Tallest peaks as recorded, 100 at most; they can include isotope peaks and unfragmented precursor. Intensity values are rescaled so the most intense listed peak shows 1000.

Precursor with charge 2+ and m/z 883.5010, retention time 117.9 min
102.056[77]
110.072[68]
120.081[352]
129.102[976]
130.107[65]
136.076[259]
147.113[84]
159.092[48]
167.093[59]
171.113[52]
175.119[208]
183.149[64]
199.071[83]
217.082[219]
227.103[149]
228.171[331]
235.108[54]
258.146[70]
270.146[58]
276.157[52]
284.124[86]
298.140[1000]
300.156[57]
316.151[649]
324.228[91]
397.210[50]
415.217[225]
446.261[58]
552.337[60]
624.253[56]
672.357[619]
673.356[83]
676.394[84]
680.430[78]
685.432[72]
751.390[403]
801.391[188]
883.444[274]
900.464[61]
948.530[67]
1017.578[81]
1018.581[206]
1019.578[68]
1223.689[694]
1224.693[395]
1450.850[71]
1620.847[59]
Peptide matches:
  DTVVKPLLVEPEGIEK (0.99)
PTMs: none; Precursor error: +0.1 ppm; Explained intensity: 72%; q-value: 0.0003; From protein: Pregnancy zone protein-like (LOC611458, A0A8P0NTM6); Position in protein: 900-915
Fragment matches: 147.113 = y1 | 276.157 = y2 | 446.261 = y4 | 672.357 = y6 | 801.391 = y7 | 900.464 = y8 | 1223.689 = y11 | 676.394 = y12++ | 1450.850 = y13 | 217.082 = b2 | 316.151 = b3 | 415.217 = b4 | 129.102 = y1-H2O | 258.146 = y2-H2O | 199.071 = b2-H2O | 298.140 = b3-H2O | 397.210 = b4-H2O | 171.113 = internal GI | 227.103 = internal EP | 228.171 = internal VK | 284.124 = internal PEG | 300.156 = internal EGI | 324.228 = internal PLL | 552.337 = internal PLLVE | 102.056 = E immonium | 130.107 = y1-H2O iso1 | 673.356 = y6 iso1 | 1224.693 = y11 iso1

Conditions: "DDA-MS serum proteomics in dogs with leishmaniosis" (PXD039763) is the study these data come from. The sample was sourced from Canis lupus familiaris. The sample: material: serum; extract: SCX elution 100 mM NH4HCO3. The proteins had been digested by trypsin. The spectra were recorded on Q Exactive.